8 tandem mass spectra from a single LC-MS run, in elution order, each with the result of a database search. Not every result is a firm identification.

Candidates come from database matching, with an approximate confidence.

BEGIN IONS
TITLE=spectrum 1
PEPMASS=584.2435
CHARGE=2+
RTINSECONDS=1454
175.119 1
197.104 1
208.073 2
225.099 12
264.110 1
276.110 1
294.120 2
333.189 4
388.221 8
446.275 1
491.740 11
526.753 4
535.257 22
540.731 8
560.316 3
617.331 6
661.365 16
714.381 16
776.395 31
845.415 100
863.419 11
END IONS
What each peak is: 175.119 is y1, 333.189 is y3, 446.275 is y4, 560.316 is y5, 661.365 is y6, 776.395 is y7, 540.731 is y9 2+, 225.099 is b2, 845.415 is y8-H3PO4, 491.740 is y9-H3PO4 2+, 294.120 is b3-H3PO4, 197.104 is a2, 535.257 is p-H3PO4 2+
Rank 1: SHS(+79.97)DTNIASR
Probability: 0.99

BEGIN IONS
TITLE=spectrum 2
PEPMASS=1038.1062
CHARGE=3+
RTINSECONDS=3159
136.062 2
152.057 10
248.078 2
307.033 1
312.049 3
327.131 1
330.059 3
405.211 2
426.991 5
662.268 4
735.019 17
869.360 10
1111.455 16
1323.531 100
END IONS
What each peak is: 405.211 is y3, 1111.455 is y9, 1323.531 is y11, 662.268 is y11 2+, 869.360 is y15 2+, 327.131 is b3-H3PO4
Rank 1: S(+79.97)QEMVHLVNKEPSETPDQC(+57.02)MTADETR
Probability: 0.55

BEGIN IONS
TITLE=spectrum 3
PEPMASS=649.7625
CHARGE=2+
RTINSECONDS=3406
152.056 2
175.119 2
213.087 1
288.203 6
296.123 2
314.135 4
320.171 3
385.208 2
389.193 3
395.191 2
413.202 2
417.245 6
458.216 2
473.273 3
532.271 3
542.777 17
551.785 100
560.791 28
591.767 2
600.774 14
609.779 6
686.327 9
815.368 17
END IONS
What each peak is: 175.119 is y1, 288.203 is y2, 417.245 is y3, 532.271 is y4, 320.171 is b2, 389.193 is b3-H3PO4, 600.774 is p-H3PO4 2+
Rank 1: RYS(+79.97)S(+79.97)LDELR
Probability: 0.98

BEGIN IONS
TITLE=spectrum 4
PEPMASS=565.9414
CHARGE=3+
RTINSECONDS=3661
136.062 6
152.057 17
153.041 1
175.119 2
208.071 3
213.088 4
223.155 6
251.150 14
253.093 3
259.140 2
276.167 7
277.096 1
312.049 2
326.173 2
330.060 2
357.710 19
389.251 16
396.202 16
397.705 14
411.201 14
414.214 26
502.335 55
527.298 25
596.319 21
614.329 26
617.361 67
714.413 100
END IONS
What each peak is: 175.119 is y1, 276.167 is y2, 389.251 is y3, 502.335 is y4, 617.361 is y5, 714.413 is y6, 357.710 is y6 2+, 251.150 is b2, 414.214 is b3, 527.298 is b4, 614.329 is b5, 259.140 is y2-NH3, 396.202 is b3-H2O, 596.319 is b5-H2O, 223.155 is a2, 213.088 is internal-PD, 326.173 is internal-PDL
Rank 1: HLYISSS(+79.97)NPDLITR
Probability: 0.60
Runners-up: HLYISS(+79.97)SNPDLITR 0.35
The site of the modification is ambiguous.

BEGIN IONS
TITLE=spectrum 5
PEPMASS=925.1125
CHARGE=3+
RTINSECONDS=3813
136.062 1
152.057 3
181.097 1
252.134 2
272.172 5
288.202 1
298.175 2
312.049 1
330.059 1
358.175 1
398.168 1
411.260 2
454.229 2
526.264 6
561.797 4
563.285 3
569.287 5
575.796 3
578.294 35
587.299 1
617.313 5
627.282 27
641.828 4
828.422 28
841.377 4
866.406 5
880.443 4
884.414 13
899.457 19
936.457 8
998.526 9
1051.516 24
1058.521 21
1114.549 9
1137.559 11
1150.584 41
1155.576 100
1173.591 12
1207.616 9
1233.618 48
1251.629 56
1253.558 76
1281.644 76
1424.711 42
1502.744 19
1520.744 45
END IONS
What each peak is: 272.172 is y2, 1253.558 is y10, 627.282 is y10 2+, 298.175 is b3, 411.260 is b4, 880.443 is b9, 1051.516 is b11, 526.264 is b11 2+, 1150.584 is b12, 575.796 is b12 2+, 1251.629 is b13, 1058.521 is y9-H3PO4, 1155.576 is y10-H3PO4, 578.294 is y10-H3PO4 2+, 1424.711 is y13-H3PO4, 1233.618 is b13-H2O, 617.313 is b13-H2O 2+, 1502.744 is b16-H2O, 358.175 is internal-PPY
Rank 1: SPLLSASHSGNVTPTAPPYLQESS(+79.97)PR
Probability: 0.65
Runners-up: SPLLSASHSGNVTPTAPPYLQES(+79.97)SPR 0.25
The site of the modification is ambiguous.

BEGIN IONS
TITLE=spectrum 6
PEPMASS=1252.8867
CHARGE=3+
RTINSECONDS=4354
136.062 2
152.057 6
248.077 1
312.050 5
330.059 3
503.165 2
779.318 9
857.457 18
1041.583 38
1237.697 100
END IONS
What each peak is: 857.457 is y7, 1041.583 is y9, 1237.697 is y11, 779.318 is b7, 503.165 is internal-EEDE
Rank 1: RGNNS(+79.97)AVGS(+79.97)NADLTIEEDEEEEPVALQQAQQVR
Probability: 0.40
Runners-up: RGNNS(+79.97)AVGSNADLT(+79.97)IEEDEEEEPVALQQAQQVR 0.15
The site of the modification is ambiguous.

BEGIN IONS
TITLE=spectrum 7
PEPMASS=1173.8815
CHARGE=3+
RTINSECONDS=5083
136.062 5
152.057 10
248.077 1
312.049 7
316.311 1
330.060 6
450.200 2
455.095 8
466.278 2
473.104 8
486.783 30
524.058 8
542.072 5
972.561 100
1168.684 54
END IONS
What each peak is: 466.278 is y4, 972.561 is y10, 486.783 is y10 2+, 1168.684 is y12, 450.200 is b4
Rank 1: SSFQITSVTTDYEGPGS(+79.97)PGASDSPVPPALAGPPPR
Probability: 0.15
Runners-up: SSFQITSVTTDYEGPGSPGASDS(+79.97)PVPPALAGPPPR 0.15; SSFQITSVTTDY(+79.97)EGPGSPGASDSPVPPALAGPPPR 0.10; SSFQITSVTTDYEGPGSPGAS(+79.97)DSPVPPALAGPPPR 0.05
The site of the modification is ambiguous.

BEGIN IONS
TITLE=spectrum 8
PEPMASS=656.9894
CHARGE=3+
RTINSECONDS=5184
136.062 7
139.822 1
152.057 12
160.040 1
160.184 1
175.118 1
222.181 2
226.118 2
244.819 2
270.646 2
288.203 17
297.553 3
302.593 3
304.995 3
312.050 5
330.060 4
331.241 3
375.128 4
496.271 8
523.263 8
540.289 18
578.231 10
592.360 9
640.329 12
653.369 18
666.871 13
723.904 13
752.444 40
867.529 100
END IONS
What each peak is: 175.118 is y1, 288.203 is y2, 540.289 is y4, 270.646 is y4 2+, 653.369 is y5, 752.444 is y6, 723.904 is y12 2+, 523.263 is y4-NH3, 666.871 is y11-NH3 2+, 226.118 is internal-PQ
Rank 1: (+42.01)-AQNS(+79.97)PQLDIQVLHDLR
Probability: 0.90

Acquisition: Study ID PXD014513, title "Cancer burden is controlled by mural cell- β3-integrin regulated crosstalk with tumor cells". Derived from Mus musculus. The study asks how beta3-integrin on mural cells (pericytes) controls paracrine crosstalk with tumor cells. Phosphoproteomes were compared between wild-type and beta3-integrin-null pericytes, and between B16F0 melanoma cells treated for 24 hours with conditioned medium from wild-type or beta3-integrin-null pericytes. Lysis in 8 M urea, dilution to 2 M with HEPES, trypsin digestion, Oasis-HLB desalting, TiO2 phosphopeptide enrichment; LC-MS/MS on Q Exactive Plus. Recorded for this sample: extract: TiO2 phosphopeptide enrichment. Proteins were proteolysed with trypsin. Instrument: Q Exactive Plus.